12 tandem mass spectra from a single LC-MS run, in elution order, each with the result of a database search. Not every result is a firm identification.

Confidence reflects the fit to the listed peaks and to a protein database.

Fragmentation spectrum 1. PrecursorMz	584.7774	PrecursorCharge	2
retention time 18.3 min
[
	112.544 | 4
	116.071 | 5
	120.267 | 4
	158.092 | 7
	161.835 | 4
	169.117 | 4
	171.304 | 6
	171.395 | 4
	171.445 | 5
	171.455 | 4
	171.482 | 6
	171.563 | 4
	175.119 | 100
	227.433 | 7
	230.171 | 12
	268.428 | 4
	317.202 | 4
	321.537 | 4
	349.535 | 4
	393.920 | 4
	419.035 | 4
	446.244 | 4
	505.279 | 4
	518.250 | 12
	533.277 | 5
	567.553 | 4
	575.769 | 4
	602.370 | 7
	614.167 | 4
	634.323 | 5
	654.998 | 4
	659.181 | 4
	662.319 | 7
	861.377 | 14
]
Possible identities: no reliable match

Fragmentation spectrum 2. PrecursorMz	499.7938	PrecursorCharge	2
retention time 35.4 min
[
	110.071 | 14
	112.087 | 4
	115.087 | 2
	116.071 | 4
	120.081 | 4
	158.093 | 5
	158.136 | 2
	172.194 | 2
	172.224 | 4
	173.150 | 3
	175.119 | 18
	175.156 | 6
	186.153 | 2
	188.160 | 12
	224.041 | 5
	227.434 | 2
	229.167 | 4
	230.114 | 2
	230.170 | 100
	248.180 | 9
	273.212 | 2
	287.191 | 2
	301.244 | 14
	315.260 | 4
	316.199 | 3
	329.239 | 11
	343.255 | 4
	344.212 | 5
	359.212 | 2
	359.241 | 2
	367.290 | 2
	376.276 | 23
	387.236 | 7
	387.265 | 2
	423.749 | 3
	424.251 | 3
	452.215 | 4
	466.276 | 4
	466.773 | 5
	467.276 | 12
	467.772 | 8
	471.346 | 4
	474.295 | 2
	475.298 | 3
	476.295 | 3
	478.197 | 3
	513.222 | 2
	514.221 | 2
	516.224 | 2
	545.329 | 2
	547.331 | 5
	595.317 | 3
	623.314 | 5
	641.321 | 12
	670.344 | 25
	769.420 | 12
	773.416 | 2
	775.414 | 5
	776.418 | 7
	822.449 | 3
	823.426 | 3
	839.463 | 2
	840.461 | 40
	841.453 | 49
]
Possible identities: unknown

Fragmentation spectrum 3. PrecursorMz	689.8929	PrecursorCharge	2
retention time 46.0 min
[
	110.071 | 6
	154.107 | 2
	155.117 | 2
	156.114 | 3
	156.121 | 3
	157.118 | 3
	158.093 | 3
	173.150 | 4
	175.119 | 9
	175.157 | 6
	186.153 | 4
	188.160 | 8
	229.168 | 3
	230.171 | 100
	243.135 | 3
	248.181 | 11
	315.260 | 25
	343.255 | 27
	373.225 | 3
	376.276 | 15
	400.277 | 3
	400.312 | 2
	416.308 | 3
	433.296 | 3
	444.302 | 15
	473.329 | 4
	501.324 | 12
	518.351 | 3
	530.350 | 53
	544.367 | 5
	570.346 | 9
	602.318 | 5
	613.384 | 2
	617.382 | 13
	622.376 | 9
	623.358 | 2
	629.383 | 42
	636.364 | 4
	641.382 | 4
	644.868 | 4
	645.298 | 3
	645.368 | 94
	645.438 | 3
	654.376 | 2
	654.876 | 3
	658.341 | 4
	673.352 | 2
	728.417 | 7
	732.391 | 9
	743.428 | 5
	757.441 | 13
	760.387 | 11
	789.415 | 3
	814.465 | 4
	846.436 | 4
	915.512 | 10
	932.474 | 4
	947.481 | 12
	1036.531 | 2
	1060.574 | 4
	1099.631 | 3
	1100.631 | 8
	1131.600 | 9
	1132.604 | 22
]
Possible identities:
  [TMT6plex]-LGTGANMEK[TMT6plex], 0.50
Marked peaks:
[
	110.071 | 6 ?
	154.107 | 2 ?
	155.117 | 2 ?
	156.114 | 3 ?
	156.121 | 3 ?
	157.118 | 3 ?
	158.093 | 3 ?
	173.150 | 4 ?
	175.119 | 9 ?
	175.157 | 6 ?
	186.153 | 4 ?
	188.160 | 8 ?
	229.168 | 3 ?
	230.171 | 100 tag ion
	243.135 | 3 ?
	248.181 | 11 ?
	315.260 | 25 a1
	343.255 | 27 b1
	373.225 | 3 ?
	376.276 | 15 y1
	400.277 | 3 b2
	400.312 | 2 ?
	416.308 | 3 ?
	433.296 | 3 ?
	444.302 | 15 ?
	473.329 | 4 a3
	501.324 | 12 b3
	518.351 | 3 ?
	530.350 | 53 ?
	544.367 | 5 ?
	570.346 | 9 ?
	602.318 | 5 ?
	613.384 | 2 ?
	617.382 | 13 ?
	622.376 | 9 ?
	623.358 | 2 ?
	629.383 | 42 b5
	636.364 | 4 y3
	641.382 | 4 ?
	644.868 | 4 ?
	645.298 | 3 ?
	645.368 | 94 ?
	645.438 | 3 ?
	654.376 | 2 ?
	654.876 | 3 ?
	658.341 | 4 ?
	673.352 | 2 ?
	728.417 | 7 ?
	732.391 | 9 y4-H2O
	743.428 | 5 b6
	757.441 | 13 ?
	760.387 | 11 ?
	789.415 | 3 ?
	814.465 | 4 ?
	846.436 | 4 ?
	915.512 | 10 ?
	932.474 | 4 ?
	947.481 | 12 ?
	1036.531 | 2 y8
	1060.574 | 4 ?
	1099.631 | 3 ?
	1100.631 | 8 ?
	1131.600 | 9 ?
	1132.604 | 22 ?
]

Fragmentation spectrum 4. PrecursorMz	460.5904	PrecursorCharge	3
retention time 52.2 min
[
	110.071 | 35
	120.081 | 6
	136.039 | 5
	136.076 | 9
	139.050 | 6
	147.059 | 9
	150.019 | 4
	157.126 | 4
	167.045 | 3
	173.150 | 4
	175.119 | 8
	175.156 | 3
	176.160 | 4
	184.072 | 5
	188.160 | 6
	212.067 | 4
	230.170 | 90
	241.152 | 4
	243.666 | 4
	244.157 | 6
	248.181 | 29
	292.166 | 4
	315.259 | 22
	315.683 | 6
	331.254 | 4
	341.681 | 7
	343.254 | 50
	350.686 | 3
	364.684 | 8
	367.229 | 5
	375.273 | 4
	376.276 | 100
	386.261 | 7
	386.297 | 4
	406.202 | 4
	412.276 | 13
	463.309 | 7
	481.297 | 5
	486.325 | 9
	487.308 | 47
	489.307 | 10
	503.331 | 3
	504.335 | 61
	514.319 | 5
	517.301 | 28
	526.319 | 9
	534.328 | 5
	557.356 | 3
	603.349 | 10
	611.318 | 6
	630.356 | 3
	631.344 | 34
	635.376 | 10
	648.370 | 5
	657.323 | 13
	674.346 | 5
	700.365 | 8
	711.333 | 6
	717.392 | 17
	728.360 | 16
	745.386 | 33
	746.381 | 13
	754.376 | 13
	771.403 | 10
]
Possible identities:
  [+229.1629]-LC[+71.0371]NNMQK[+229.1629], 0.90
Protein's organism: Homo sapiens
Marked peaks:
[
	110.071 | 35 ?
	120.081 | 6 ?
	136.039 | 5 ?
	136.076 | 9 ?
	139.050 | 6 ?
	147.059 | 9 ?
	150.019 | 4 ?
	157.126 | 4 ?
	167.045 | 3 ?
	173.150 | 4 ?
	175.119 | 8 ?
	175.156 | 3 ?
	176.160 | 4 ?
	184.072 | 5 ?
	188.160 | 6 ?
	212.067 | 4 ?
	230.170 | 90 tag ion
	241.152 | 4 ?
	243.666 | 4 ?
	244.157 | 6 y2-NH3(2+)
	248.181 | 29 ?
	292.166 | 4 ?
	315.259 | 22 a1
	315.683 | 6 ?
	331.254 | 4 ?
	341.681 | 7 ?
	343.254 | 50 b1
	350.686 | 3 ?
	364.684 | 8 ?
	367.229 | 5 ?
	375.273 | 4 ?
	376.276 | 100 y1
	386.261 | 7 ?
	386.297 | 4 ?
	406.202 | 4 ?
	412.276 | 13 ?
	463.309 | 7 ?
	481.297 | 5 ?
	486.325 | 9 y2-H2O
	487.308 | 47 y2-NH3
	489.307 | 10 a2
	503.331 | 3 ?
	504.335 | 61 y2
	514.319 | 5 ?
	517.301 | 28 b2
	526.319 | 9 ?
	534.328 | 5 ?
	557.356 | 3 ?
	603.349 | 10 a3
	611.318 | 6 ?
	630.356 | 3 ?
	631.344 | 34 b3
	635.376 | 10 y3
	648.370 | 5 ?
	657.323 | 13 ?
	674.346 | 5 ?
	700.365 | 8 ?
	711.333 | 6 ?
	717.392 | 17 a4
	728.360 | 16 b4-NH3
	745.386 | 33 b4
	746.381 | 13 ?
	754.376 | 13 ?
	771.403 | 10 ?
]

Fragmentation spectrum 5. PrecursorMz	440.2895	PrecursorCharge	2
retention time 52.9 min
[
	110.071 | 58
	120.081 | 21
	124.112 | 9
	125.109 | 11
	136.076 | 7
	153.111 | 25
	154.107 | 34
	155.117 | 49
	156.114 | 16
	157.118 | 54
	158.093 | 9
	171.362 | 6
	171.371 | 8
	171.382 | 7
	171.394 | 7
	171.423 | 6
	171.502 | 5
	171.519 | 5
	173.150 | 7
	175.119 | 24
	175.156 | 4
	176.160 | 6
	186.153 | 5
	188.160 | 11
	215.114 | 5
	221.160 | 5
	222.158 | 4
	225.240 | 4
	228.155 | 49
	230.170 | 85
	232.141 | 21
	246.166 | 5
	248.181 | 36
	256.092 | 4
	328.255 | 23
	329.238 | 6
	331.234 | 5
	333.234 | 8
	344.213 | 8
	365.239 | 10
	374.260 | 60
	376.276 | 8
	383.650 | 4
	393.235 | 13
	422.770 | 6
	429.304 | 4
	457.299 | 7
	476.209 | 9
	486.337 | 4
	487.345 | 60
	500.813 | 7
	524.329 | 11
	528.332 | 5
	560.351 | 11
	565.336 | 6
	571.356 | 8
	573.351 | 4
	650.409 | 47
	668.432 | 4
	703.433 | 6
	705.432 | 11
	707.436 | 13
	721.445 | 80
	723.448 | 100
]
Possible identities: unidentified

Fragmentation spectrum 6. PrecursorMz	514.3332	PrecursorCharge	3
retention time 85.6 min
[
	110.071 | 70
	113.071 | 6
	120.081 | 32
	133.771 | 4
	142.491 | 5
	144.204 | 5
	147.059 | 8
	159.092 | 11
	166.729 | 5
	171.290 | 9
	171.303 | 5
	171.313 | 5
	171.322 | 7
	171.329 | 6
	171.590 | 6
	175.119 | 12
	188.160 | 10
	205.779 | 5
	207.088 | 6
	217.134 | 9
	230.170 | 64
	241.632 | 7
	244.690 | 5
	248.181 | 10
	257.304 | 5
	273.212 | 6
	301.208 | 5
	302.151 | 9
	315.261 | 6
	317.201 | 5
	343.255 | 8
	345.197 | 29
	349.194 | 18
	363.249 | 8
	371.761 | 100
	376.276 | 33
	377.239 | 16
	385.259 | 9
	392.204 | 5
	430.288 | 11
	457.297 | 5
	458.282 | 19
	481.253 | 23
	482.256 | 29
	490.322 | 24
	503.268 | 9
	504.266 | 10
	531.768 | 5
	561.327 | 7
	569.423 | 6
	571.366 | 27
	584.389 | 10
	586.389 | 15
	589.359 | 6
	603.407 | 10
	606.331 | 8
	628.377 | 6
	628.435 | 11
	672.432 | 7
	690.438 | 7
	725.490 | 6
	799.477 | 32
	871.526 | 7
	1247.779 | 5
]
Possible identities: no peptide assigned

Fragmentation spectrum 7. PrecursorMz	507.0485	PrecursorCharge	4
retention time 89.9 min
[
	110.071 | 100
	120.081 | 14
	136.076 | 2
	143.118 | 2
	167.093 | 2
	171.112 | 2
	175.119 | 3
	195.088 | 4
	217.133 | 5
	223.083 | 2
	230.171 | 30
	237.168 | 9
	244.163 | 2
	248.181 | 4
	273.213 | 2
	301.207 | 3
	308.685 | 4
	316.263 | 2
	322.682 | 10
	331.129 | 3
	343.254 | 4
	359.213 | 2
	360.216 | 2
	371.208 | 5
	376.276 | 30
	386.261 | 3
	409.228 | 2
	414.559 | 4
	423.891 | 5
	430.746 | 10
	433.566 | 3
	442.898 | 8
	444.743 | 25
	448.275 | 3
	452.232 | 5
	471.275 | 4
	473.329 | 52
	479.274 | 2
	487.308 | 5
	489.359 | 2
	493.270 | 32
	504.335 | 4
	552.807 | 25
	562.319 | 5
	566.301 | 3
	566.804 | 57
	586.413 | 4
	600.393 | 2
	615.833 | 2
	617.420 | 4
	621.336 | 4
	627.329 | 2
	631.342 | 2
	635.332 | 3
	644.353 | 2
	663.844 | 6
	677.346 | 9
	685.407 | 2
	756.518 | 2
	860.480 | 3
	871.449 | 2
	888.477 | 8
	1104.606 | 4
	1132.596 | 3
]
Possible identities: no confident match

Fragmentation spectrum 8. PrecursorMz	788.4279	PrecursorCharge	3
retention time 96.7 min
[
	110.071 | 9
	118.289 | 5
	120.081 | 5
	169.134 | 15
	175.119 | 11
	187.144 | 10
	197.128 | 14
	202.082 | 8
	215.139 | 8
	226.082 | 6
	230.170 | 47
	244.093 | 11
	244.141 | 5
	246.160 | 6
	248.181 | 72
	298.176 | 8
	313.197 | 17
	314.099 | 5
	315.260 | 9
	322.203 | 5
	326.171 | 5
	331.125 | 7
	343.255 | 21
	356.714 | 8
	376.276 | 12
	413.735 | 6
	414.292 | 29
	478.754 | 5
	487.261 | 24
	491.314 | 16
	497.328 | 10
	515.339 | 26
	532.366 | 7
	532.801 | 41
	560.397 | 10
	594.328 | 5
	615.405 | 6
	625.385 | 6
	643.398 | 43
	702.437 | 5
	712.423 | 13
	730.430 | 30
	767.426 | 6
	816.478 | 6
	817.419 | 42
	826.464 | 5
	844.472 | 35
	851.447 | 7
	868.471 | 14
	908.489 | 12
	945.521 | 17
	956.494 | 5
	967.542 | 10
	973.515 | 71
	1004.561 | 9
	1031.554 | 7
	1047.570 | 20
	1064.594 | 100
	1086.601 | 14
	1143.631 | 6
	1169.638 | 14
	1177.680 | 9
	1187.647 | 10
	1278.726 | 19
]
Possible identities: none found

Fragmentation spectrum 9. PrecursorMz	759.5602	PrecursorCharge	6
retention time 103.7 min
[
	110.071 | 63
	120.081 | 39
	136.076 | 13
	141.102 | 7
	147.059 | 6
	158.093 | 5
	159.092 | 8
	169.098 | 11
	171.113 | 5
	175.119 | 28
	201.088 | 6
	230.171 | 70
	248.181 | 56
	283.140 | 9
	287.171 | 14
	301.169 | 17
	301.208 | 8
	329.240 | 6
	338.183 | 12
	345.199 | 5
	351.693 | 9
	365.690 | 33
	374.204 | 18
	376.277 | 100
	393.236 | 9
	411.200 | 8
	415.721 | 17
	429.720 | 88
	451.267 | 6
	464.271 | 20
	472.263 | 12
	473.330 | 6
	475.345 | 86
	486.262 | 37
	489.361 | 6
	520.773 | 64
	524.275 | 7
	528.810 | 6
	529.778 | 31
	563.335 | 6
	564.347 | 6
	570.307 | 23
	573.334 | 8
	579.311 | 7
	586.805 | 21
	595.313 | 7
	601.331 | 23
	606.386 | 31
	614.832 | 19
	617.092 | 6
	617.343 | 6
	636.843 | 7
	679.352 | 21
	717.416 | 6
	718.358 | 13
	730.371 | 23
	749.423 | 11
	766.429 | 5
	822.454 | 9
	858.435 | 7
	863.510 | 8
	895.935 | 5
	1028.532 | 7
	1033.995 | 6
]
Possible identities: unidentified

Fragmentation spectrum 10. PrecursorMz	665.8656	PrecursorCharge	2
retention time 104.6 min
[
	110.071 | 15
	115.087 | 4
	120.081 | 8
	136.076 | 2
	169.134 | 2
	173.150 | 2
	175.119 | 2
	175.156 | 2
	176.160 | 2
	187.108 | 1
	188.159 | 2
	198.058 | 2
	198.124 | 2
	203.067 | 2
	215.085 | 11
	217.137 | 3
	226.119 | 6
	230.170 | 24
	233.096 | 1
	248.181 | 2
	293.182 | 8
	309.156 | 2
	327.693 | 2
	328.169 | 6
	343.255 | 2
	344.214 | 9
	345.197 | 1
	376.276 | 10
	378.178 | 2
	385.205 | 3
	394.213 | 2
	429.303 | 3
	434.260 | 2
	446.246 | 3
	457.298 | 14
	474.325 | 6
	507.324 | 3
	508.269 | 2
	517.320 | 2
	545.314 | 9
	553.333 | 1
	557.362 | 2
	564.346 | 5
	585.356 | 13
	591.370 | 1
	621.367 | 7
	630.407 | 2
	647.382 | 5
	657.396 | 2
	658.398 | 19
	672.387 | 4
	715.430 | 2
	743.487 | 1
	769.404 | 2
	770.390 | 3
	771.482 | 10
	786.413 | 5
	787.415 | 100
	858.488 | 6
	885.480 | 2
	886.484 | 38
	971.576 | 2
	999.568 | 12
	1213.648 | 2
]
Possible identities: unidentified

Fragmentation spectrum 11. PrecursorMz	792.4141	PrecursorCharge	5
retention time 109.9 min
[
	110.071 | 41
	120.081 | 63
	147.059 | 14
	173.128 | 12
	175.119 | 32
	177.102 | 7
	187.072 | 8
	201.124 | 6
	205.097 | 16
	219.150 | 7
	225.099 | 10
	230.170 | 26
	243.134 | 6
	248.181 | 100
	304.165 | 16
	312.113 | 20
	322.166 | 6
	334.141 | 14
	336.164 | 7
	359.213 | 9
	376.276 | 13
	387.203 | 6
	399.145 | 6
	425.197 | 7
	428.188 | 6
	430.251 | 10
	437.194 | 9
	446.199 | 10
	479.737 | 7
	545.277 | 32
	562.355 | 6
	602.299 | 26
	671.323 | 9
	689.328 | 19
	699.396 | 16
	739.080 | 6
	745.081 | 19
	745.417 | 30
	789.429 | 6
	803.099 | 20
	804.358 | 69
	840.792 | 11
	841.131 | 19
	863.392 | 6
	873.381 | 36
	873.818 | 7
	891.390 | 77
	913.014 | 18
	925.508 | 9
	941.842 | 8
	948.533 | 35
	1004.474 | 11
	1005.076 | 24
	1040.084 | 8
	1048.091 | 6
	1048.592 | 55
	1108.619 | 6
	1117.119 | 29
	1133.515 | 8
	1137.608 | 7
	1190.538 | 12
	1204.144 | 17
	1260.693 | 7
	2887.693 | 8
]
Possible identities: not identified

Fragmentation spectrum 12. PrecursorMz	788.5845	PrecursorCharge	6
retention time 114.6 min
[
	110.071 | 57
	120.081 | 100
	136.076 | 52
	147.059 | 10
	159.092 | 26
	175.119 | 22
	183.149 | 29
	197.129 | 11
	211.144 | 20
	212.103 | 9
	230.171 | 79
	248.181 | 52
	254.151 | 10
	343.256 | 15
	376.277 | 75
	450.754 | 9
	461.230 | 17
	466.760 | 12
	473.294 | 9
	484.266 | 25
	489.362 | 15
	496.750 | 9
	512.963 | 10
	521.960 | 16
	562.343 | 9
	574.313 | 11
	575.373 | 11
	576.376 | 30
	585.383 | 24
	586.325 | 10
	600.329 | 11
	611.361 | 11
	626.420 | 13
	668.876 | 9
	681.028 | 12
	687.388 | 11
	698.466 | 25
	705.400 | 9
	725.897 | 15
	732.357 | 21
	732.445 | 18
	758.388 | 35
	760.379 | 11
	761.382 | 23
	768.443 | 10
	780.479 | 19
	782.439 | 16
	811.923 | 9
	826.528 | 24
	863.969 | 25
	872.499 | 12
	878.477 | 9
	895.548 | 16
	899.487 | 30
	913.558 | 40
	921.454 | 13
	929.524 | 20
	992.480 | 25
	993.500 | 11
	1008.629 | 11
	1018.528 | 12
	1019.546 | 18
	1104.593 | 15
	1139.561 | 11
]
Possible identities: unknown

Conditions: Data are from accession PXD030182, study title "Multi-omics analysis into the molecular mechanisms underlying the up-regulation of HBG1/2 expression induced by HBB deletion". The sample was obtained from Homo sapiens. Conditions of this sample: strain: HUDEP2; material: cells; mixed conditions: wild type and HBB knockout. Protease for the digest: trypsin. Acquired on LTQ Orbitrap with HCD.